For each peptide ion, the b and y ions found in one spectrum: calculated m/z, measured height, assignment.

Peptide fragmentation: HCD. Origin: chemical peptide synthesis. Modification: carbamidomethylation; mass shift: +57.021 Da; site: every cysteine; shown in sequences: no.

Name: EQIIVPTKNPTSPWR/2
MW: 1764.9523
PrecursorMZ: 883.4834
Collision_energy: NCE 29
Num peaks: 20
175.119 2 y1
258.108 24 b2
371.193 32 b3
458.251 3 y3
484.277 17 b4
545.283 1 y4
583.345 4 b5
592.315 12 y10²⁺
641.849 7 y11²⁺
698.391 3 y12²⁺
743.383 9 y6
754.933 4 y13²⁺
818.962 1 y14²⁺
857.426 8 y7
985.521 2 y8
1086.569 3 y9
1183.622 100 y10
1282.690 21 y11
1395.774 11 y12
1508.858 4 y13

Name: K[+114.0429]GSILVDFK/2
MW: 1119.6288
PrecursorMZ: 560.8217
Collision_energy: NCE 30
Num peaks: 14
147.113 56 y1
294.181 100 y2
387.199 11 b3
409.208 59 y3
500.283 18 b4
508.277 32 y4
613.367 22 b5
621.361 31 y5
712.435 22 b6
734.445 12 y6
821.477 29 y7
827.462 33 b7
878.498 64 y8
974.531 11 b8

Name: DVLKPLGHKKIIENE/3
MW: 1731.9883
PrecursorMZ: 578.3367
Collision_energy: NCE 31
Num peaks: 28
148.060 90 y1
215.103 100 b2
262.103 54 y2
328.187 21 b3
391.146 8 y3
430.753 9 b8²⁺
437.256 3 y7²⁺
456.282 5 b4
494.801 16 b9²⁺
504.230 4 y4
505.785 6 y8²⁺
558.848 19 b10²⁺
590.838 3 y10²⁺
615.390 27 b11²⁺
639.364 96 y11²⁺
666.419 6 b6
671.932 33 b12²⁺
703.412 44 y12²⁺
723.440 15 b7
736.453 91 b13²⁺
745.409 14 y6
759.954 85 y13²⁺
793.475 38 b14²⁺
860.499 5 b8
873.504 12 y7
988.594 3 b9
1067.584 3 y9
1277.721 6 y11

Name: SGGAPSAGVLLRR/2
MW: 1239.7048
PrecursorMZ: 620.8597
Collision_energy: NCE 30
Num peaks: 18
145.061 2 b2
175.119 34 y1
202.082 49 b3
273.119 23 b4
370.172 2 b5
392.761 3 y7²⁺
484.804 100 y9²⁺
520.322 8 y10²⁺
528.241 2 b7
548.833 19 y11²⁺
557.388 6 y4
577.344 6 y12²⁺
684.331 3 b9
713.478 12 y6
784.515 3 y7
871.547 3 y8
968.600 27 y9
1066.600 21 b12